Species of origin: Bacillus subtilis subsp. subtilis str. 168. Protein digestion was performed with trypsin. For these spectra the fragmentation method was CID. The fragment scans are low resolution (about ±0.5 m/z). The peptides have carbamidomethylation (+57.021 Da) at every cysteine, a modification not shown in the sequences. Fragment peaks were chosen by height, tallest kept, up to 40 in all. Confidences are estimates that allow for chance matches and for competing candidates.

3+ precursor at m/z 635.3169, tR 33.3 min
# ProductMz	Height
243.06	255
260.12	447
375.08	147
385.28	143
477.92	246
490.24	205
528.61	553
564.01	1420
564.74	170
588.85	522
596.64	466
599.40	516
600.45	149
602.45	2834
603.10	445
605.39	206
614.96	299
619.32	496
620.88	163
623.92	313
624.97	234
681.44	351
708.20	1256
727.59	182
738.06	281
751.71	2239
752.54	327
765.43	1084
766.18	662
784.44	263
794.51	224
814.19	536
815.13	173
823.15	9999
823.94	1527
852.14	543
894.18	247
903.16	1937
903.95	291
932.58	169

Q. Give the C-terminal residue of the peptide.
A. R, that is, arginine.

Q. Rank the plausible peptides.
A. VCDDCQATNIKTLLPR
Probability correct: 99%

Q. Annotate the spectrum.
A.
ion	m/z
y3+	385.28
y5+	599.40
y8++	477.92
y9++	528.61
y10++	564.01
y12++	708.20
y13++	765.43
y14++	823.15
y15++	903.16
y15+++	602.45
b2+	260.12
b3+	375.08
b4+	490.24
b13-H2O++ or b13-NH3++	751.71
y5+ M+1	600.45

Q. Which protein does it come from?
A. UPF0741 protein YwzC (ywzC, O32280), residues 7 to 22.

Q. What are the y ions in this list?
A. y3, y5, y8, y9, y10, y12, y13, y14 and y15.

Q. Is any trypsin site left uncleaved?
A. Missed sites: 1, after K11.